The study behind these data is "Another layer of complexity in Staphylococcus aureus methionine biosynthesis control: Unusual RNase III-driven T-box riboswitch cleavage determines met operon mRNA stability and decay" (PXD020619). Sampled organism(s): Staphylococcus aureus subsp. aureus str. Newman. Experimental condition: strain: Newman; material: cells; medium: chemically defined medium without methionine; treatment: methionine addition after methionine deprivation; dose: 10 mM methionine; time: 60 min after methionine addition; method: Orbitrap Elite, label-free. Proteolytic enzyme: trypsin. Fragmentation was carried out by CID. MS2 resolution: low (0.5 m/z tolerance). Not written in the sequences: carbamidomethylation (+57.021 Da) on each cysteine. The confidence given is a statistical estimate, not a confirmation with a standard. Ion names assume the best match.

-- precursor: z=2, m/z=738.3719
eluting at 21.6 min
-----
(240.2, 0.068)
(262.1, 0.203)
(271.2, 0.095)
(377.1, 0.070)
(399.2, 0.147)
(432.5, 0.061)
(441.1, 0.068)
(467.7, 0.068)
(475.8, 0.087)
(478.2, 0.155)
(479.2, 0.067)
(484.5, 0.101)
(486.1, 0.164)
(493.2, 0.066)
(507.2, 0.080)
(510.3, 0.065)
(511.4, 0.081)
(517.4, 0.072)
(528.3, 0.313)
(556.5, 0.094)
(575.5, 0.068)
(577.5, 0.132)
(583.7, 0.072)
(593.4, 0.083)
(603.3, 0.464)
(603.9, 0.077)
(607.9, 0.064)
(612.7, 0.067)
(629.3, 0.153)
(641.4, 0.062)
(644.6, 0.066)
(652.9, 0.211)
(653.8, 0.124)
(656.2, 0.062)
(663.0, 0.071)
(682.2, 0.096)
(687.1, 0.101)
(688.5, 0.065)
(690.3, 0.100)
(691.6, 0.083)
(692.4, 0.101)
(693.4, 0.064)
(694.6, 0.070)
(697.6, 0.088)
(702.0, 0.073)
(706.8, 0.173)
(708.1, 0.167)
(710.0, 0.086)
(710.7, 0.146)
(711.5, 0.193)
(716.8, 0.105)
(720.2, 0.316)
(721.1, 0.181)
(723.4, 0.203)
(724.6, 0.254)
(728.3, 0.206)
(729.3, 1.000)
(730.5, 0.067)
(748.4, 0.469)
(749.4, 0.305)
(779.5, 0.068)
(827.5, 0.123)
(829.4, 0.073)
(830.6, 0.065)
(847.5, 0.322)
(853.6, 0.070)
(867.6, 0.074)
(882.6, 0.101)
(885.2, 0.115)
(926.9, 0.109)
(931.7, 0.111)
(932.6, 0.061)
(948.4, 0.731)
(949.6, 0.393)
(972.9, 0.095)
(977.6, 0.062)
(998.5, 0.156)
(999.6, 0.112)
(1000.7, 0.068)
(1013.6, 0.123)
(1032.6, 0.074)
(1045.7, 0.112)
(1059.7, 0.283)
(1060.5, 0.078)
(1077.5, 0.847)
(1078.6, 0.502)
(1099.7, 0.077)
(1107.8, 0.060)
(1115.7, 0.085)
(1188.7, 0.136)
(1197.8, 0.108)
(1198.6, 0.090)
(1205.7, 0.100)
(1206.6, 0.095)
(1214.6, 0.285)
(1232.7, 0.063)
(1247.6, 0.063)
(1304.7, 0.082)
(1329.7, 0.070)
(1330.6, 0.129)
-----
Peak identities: y2 (262.1) | y3 (377.1) | y4 (478.2) | y7 (748.4) | y8 (847.5) | y9 (948.4) | y10 (1077.5) | y11^2 (603.3) | y12 (1304.7) | y12^2 (652.9) | y13^2 (710.0) | b3 (271.2) | b4 (399.2) | b5 (528.3) | b6 (629.3) | b7 (728.3) | b10 (998.5) | b12 (1214.6) | b13 (1329.7) | y8-H2O (829.4) | b5-H2O (510.3) | precursor-H2O^2 (729.3) | y4 iso1 (479.2) | y9 iso1 (949.6) | b10 iso1 (999.6) | y10 iso1 (1078.6)
Putative IDs:
1. GNVKETVGNVTDN(deam)K, probability 99%
Chemical formula: C60H102N18O25 | Calculated monoisotopic mass: 1474.7264 Da | Precursor error: +2.0 ppm | Intensity explained: 49% | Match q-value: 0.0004 | Measured neutral mass: 1474.729 Da